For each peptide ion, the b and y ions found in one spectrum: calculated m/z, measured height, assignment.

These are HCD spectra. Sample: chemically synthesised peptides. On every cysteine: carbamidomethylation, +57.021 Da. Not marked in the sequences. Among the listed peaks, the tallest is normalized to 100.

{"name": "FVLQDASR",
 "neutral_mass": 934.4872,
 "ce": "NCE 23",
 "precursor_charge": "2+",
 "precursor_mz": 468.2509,
 "peaks": [[788.43, 7, "y7"], [689.36, 100, "y6"], [674.35, 1, "b6"], [603.31, 1, "b5"], [576.27, 31, "y5"], [488.29, 2, "b4"], [448.22, 17, "y4"], [394.72, 3, "y7++"], [360.23, 5, "b3"], [345.18, 25, "y6++"], [333.19, 5, "y3"], [288.64, 1, "y5++"], [262.15, 2, "y2"], [247.14, 51, "b2"], [175.12, 1, "y1"]]}

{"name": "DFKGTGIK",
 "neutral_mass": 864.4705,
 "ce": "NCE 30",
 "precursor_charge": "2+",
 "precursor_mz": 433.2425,
 "peaks": [[750.45, 4, "y7"], [719.37, 7, "b7"], [606.29, 11, "b6"], [603.38, 70, "y6"], [549.27, 1, "b5"], [475.29, 90, "y5"], [448.22, 3, "b4"], [418.27, 4, "y4"], [391.20, 1, "b3"], [375.73, 100, "y7++"], [317.22, 5, "y3"], [302.19, 22, "y6++"], [263.10, 6, "b2"], [260.20, 4, "y2"], [147.11, 45, "y1"]]}

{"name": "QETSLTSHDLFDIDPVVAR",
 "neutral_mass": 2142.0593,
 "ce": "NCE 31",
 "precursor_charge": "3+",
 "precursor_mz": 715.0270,
 "peaks": [[1259.66, 9, "y11"], [1144.64, 7, "y10"], [1031.55, 17, "y9"], [1008.01, 1, "y18++"], [943.49, 9, "y17++"], [892.96, 2, "y16++"], [884.48, 18, "y8"], [849.45, 3, "y15++"], [792.90, 6, "y14++"], [769.46, 12, "y7"], [698.86, 5, "y12++"], [656.37, 22, "y6"], [541.35, 100, "y5"], [500.22, 2, "b9++"], [444.29, 5, "y4"], [359.16, 1, "b3"], [345.22, 8, "y3"], [328.69, 1, "y6++"], [271.18, 11, "y5++"], [258.11, 8, "b2"], [246.16, 4, "y2"], [175.12, 11, "y1"]]}

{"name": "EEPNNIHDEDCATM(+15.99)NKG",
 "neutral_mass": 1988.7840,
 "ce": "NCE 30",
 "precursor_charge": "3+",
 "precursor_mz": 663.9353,
 "peaks": [[1293.48, 11, "y11"], [1156.42, 7, "y10"], [912.35, 7, "y8"], [866.36, 100, "y15++"], [834.37, 31, "b7"], [817.83, 34, "y14++"], [797.33, 15, "y7"], [760.81, 13, "y13++"], [703.79, 5, "y12++"], [647.25, 21, "y11++"], [637.30, 17, "y6"], [566.26, 26, "y5"], [465.21, 11, "y4"], [318.18, 11, "y3"], [283.63, 6, "y5++"], [259.09, 41, "b2"], [204.13, 13, "y2"]]}